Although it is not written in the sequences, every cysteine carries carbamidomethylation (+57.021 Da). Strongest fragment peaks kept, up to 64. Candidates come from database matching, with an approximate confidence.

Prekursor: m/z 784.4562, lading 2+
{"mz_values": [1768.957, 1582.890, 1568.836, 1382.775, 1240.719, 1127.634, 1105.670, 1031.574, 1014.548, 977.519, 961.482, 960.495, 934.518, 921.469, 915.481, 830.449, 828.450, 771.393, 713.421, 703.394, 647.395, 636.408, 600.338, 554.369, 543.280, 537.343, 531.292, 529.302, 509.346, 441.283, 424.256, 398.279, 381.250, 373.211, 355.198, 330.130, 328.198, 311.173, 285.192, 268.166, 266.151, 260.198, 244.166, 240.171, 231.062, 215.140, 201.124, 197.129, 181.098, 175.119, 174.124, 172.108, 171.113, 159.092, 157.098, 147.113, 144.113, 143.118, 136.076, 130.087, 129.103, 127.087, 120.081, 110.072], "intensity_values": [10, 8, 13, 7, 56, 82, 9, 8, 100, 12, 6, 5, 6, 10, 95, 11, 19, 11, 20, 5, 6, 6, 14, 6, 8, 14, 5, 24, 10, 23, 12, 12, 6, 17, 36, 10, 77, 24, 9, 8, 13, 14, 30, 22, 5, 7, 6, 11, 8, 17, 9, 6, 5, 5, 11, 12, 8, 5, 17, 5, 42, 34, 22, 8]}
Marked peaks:
129.10 → a2
130.09 → y1-NH3
147.11 → y1
157.10 → b2
244.17 → y2
285.19 → int. K[+43.0058]L
311.17 → b3-NH3
328.20 → b3
355.20 → y3-H2O
373.21 → y3
398.28 → int. K[+43.0058]LL
424.26 → b4-NH3
441.28 → b4
529.30 → y5
537.34 → b5-NH3
554.37 → b5
600.34 → y6
636.41 → b6-NH3
713.42 → y7
828.45 → y8
915.48 → y9
1014.55 → y10
1127.63 → y11
1240.72 → y12
ID: GVK[+43.0058]LLVSDLAGVEPK
How sure: 90%
Calculated mass: 1566.8981 Da
Error: -0.2 ppm
Share of listed intensity explained: 65%
Backbone bonds with an ion: 12 of 14
Measured neutral mass: 1566.898 Da
Residues whose order the peaks leave open: G1-V2, G11-V12

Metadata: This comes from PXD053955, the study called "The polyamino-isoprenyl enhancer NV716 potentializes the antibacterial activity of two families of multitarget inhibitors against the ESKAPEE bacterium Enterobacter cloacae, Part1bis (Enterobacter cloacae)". The sample was sourced from Enterobacter cloacae. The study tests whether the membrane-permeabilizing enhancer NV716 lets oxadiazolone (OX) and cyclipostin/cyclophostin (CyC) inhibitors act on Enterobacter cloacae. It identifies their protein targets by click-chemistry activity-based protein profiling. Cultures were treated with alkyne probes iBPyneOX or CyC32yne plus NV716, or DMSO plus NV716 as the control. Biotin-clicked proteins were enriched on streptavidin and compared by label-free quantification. Conditions of this sample: strain: ATCC 23355; material: cell lysate; extract: streptavidin enrichment of click-labelled proteins. The peptides result from digestion with trypsin. Measured on Q Exactive Plus. Fragment peaks have been charge-reduced to 1+ wherever their charge could be determined.